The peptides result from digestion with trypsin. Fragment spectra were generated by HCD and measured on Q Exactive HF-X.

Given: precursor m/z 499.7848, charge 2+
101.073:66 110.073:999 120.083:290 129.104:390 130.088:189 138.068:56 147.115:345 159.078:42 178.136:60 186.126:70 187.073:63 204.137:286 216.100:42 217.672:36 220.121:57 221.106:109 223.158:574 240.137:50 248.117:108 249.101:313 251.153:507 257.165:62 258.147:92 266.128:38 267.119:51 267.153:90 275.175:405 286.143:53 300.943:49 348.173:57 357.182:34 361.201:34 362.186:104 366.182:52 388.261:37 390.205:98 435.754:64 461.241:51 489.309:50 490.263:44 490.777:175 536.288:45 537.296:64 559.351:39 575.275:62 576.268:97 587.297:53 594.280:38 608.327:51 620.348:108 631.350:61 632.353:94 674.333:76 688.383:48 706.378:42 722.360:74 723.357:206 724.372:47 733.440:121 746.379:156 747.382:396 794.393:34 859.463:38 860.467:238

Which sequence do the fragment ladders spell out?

Given a precursor m/z of 499.7848 and a charge of 2+, the neutral mass equals 997.555 Da.

Reading from the C-terminal end, the y series starts at water plus a proton (19.018):
y1 147.115: +128.097 = K
y2 275.175: +128.060 = Q
y3 388.261: +113.086 = L/I
y4 489.309: +101.048 = T
y5 620.348: +131.039 = M
y6 733.440: +113.092 = L/I
The gap from the last y ion to the whole peptide (MH+) is 265.12, which corresponds to a gap that could be H + Q

Partial sequence: <265.12>LMTLQK. Read L as L or I.

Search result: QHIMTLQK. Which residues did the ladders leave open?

QH weighs 265.117, for the gap of 265.12.
Its calculated mass is 997.538 Da, and the precursor gives 997.555.

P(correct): 0.99
Assignments: 147.115: y(1), 275.175: y(2), 388.261: y(3), 489.309: y(4), 620.348: y(5), 733.440: y(6), 435.754: y(7)++, 266.128: b(2), 129.104: y(1)-H2O, 130.088: y(1)-NH3, 257.165: y(2)-H2O, 258.147: y(2)-NH3, 248.117: b(2)-H2O, 249.101: b(2)-NH3, 361.201: b(3)-H2O, 362.186: b(3)-NH3, 594.280: b(5)-NH3, 706.378: b(6)-H2O, 101.073: a(1), 490.777: parent-H2O++, 110.073: immonium H
Looks chimeric with: HLDGLADAGK (2+), giving 204.137: y(2), 251.153: b(2), 366.182: b(3), 390.205: y(4), 461.241: y(5), 536.288: b(5), 631.350: y(7), 722.360: b(7), 746.379: y(8), 859.463: y(9)